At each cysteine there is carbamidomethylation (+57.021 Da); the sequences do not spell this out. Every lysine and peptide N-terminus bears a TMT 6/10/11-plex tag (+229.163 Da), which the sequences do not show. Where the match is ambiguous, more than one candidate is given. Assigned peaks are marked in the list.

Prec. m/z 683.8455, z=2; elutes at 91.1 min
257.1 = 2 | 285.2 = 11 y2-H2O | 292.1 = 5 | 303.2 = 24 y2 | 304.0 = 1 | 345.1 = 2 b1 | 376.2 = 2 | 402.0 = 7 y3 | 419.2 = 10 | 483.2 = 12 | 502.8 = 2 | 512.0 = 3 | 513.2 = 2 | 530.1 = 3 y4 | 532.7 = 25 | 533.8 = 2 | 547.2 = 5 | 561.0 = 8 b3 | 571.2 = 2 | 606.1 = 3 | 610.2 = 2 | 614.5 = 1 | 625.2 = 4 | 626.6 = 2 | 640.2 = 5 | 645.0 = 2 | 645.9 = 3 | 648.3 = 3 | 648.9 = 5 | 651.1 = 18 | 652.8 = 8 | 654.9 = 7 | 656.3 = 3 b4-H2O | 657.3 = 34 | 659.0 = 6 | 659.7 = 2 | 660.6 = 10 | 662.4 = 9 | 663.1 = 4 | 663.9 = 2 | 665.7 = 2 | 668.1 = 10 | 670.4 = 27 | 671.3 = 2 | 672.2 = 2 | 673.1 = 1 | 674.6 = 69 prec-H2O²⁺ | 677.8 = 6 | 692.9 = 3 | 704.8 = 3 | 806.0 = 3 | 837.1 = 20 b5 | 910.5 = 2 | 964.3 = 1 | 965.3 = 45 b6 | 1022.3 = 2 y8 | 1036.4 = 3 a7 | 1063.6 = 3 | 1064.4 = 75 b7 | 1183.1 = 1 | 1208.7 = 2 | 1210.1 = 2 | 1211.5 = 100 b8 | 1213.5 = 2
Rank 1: DSELYQVFH
Probability: 0.99
Modified residues: only the fixed ones | Elemental formula: C60[13C]4H92N13[15N]O19 | Calculated monoisotopic mass: 1365.6768 Da | Precursor error: -0.2 ppm | Explained intensity: 58% | Bonds covered: 6 of 8 | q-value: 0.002 | From protein: Dihydropyrimidinase-related protein 5 (Dpysl5, Q9EQF6) | Species: Mus musculus | Measured neutral mass: 1365.676 Da | Order taken from the database: S2-E3, L4-Y5

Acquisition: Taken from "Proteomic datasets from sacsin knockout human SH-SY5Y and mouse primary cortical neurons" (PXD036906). This sample is of Mus musculus origin. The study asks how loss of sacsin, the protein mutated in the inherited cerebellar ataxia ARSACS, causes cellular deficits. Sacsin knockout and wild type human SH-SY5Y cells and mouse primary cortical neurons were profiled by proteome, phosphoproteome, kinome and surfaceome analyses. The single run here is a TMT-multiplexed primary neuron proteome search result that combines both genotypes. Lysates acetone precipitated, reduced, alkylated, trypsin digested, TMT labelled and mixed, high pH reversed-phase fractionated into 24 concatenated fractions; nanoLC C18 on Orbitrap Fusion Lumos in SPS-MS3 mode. Digestion: trypsin. Fragmentation technique: CID. Low-resolution MS/MS; allow 0.5 m/z on fragment masses.